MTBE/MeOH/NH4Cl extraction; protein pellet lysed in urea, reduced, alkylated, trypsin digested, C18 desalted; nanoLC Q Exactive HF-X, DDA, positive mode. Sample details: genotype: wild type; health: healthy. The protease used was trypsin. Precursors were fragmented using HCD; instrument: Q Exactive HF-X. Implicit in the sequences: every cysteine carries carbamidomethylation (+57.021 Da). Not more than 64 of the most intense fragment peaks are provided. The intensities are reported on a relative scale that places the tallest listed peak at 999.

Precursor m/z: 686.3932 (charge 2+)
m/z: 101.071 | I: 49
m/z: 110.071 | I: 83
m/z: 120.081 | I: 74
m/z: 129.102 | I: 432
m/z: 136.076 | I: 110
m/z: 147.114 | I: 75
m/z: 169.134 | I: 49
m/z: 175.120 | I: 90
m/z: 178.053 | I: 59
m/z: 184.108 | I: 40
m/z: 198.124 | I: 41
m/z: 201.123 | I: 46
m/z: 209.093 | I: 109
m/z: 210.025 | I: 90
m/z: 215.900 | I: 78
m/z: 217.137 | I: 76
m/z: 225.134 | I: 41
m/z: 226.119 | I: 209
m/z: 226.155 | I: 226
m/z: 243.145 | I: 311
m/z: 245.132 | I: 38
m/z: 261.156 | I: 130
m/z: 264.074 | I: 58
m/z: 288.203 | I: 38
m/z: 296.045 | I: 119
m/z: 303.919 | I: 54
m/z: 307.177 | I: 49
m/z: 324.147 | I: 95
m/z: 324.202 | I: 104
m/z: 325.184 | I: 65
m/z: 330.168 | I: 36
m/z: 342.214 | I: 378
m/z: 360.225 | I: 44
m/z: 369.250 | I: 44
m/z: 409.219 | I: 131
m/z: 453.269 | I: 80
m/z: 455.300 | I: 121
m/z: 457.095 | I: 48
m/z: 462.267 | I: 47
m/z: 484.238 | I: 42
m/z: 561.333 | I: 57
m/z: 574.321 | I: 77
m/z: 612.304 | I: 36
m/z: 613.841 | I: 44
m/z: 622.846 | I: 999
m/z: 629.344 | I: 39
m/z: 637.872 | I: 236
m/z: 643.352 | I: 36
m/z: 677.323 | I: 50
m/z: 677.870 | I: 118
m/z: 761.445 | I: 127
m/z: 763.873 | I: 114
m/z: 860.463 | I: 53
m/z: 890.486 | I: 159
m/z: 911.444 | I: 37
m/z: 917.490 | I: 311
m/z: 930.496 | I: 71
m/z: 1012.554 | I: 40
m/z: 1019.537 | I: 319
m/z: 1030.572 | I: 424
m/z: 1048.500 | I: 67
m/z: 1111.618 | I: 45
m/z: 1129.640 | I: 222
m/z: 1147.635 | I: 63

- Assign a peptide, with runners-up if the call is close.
  NKVIGVCQLVNK
Match probability: 99%

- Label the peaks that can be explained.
  - imm(Q), 101.071
- y1-H2O, 129.102
- y1, 147.114
- b2-H2O, 225.134
- b2-NH3, 226.119
- b2, 243.145
- y2, 261.156
- b3-H2O, 324.202
- b3-NH3, 325.184
- b3, 342.214
- y3, 360.225
- int VIGV, 369.250
- b4, 455.300
- precursor-NH3^2, 677.870
- y7, 860.463
- y8, 917.490
- b9, 1012.554
- y9, 1030.572
- b10, 1111.618
- y10, 1129.640

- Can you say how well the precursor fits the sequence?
  Theoretical m/z = 686.3925, thus error = +1.1 ppm.

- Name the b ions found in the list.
  b2, b3, b4, b9 and b10.

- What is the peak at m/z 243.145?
  m/z 243.145 is due to b2, that is, the first 2 residues (NK), charge 1+.